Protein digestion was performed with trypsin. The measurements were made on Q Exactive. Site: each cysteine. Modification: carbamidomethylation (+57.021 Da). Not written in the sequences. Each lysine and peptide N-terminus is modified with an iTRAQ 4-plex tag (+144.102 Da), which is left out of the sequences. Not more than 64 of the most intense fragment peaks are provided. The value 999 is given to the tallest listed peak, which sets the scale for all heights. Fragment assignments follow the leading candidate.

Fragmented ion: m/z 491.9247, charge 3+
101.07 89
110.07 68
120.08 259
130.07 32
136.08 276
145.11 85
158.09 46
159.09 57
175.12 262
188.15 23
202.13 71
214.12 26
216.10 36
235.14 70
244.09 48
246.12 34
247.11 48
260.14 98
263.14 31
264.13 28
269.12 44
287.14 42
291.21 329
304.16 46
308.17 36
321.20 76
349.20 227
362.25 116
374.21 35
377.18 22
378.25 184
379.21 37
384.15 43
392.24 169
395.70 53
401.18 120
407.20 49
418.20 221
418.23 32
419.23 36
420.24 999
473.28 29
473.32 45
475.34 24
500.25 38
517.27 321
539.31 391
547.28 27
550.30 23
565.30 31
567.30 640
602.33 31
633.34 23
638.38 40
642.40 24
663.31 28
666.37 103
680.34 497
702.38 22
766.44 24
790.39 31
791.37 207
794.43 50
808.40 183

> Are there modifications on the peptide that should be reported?
No.

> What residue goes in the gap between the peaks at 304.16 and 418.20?
The gap is 114.04, which matches asparagine (N), residue mass 114.04.

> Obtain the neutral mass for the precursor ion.
(m/z − 1.00728) × 3 = 1472.752 Da.

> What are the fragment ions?
101.07 is Imm-Q | 120.08 is Imm-F | 136.08 is Imm-Y | 145.11 is whole tag | 158.09 is y1-NH3 | 175.12 is y1 | 202.13 is b1 | 214.12 is int(VN) | 216.10 is int(NE-CO) | 235.14 is int(YV-CO) | 244.09 is int(NE) | 263.14 is int(YV) | 287.14 is y2-NH3 | 304.16 is y2 | 321.20 is a2 | 349.20 is b2 | 377.18 is int(YVN) | 392.24 is a3 | 395.70 is y6-H2O^2 | 401.18 is y3-NH3 | 418.20 is y3 | 420.24 is b3 | 500.25 is y4-NH3 | 517.27 is y4 | 539.31 is a4 | 567.30 is b4 | 638.38 is a5 | 663.31 is y5-NH3 | 666.37 is b5 | 680.34 is y5 | 766.44 is a6 | 790.39 is y6-H2O | 791.37 is y6-NH3 | 794.43 is b6 | 808.40 is y6

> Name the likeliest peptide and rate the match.
* GFAFVQYVNER (0.99)

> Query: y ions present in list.
y1, y2, y3, y4, y5 and y6.